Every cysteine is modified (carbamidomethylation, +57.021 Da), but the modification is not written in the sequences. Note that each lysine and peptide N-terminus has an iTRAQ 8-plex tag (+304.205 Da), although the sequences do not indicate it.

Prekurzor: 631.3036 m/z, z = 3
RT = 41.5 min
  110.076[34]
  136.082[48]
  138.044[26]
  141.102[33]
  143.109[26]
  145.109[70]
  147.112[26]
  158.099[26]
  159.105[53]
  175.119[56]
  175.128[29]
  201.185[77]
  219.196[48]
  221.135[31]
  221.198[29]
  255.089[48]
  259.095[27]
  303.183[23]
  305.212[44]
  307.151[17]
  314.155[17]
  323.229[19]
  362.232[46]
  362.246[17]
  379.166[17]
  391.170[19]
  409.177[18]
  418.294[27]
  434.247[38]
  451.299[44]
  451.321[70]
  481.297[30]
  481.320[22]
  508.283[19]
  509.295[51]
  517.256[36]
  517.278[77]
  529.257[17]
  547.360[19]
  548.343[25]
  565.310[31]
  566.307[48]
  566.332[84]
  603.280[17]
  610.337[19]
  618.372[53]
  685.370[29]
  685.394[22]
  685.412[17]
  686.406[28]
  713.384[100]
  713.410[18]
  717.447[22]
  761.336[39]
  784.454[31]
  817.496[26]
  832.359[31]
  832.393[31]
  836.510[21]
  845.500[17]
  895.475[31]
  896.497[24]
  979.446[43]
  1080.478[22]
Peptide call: GFGFVTFAEDGVADR
Confidence: 0.99
Mods: only the fixed ones | Calculated monoisotopic mass: 1890.9419 Da | Precursor error: -27.9 ppm | Cleavages seen: 10 of 14 | Precursor neutral mass: 1890.889 Da
Peaks accounted for:
| m/z | ion |
|---|---|
| 713.384 | b4 |
| 566.332 | b3 |
| 517.278 | y5 |
| 175.119 | y1 |
| 509.295 | b2 |
| 362.232 | b1 |
| 305.212 | cleaved tag |
| 979.446 | y9 |
| 761.336 | y7 |
| 832.393 | y8 |
| 1080.478 | y10 |
| 685.394 | a4 |

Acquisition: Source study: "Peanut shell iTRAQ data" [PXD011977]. The analysed material came from Arachis hypogaea. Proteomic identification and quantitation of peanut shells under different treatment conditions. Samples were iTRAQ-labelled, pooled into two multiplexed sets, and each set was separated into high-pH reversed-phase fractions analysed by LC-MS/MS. Recorded for this sample: run type: fraction series; material: shell; extract: high-pH reversed-phase peptide fraction; itraq channels: mixed treatment conditions. The peptides come from proteins digested with trypsin. The instrument in this experiment was TripleTOF 5600.